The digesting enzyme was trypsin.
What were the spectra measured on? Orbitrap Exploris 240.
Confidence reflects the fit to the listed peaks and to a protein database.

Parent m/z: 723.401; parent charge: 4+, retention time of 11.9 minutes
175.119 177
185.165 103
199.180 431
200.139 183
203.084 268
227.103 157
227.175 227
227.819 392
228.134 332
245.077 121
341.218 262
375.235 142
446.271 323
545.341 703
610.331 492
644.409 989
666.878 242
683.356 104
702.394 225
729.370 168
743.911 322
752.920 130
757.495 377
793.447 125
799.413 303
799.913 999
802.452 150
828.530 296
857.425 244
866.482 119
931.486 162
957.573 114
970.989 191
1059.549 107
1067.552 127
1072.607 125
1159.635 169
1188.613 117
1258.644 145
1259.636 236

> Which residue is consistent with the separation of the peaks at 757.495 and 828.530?
The residue matching the gap of 71.035 is alanine (A), residue mass 71.037.

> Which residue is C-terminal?
R (arginine).

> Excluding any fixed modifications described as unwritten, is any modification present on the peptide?
No reportable modification.

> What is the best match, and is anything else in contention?
TFKRPIYAGNAIATVQSDEAIVVATVR
Reliability: 99%

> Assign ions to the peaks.
mz,ion
175.12,y1
200.14,internal-VQ-CO
228.13,internal-VQ
245.08,internal-DE
375.24,y3
446.27,y4
545.34,y5
610.33,b11++
644.41,y6
666.88,b12++
702.39,b13++
743.91,b14-H2O++
752.92,b14++
757.50,y7
793.45,b15-H2O++
802.45,b15++
828.53,y8
866.48,b16++
957.57,y9
1067.55,b20++
1072.61,y10
1159.64,y11

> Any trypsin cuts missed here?
Missed cleavages: 1; C-terminal to K3.

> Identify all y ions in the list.
y1, y3, y4, y5, y6, y7, y8, y9, y10 and y11.